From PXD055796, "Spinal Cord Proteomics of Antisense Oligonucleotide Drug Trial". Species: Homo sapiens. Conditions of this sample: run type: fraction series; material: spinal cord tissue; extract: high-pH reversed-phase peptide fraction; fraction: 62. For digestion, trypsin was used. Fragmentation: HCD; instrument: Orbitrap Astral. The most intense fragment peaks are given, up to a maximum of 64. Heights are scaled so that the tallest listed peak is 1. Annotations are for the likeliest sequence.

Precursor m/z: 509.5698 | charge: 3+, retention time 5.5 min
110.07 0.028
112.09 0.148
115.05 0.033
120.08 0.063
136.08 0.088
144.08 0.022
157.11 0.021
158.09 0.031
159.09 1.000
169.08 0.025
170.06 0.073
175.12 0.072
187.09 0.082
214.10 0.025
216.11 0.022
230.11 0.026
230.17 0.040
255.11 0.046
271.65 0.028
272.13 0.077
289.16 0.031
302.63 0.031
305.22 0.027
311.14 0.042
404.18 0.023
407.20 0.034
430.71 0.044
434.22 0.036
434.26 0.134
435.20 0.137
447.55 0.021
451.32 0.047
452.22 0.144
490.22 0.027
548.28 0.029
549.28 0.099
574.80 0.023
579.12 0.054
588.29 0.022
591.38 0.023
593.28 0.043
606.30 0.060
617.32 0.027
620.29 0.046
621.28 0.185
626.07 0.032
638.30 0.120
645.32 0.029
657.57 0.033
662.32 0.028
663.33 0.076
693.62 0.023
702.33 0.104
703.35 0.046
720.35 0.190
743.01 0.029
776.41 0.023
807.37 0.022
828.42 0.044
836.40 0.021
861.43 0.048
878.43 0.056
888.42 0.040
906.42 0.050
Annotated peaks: nothing assigned
Potential peptides: none found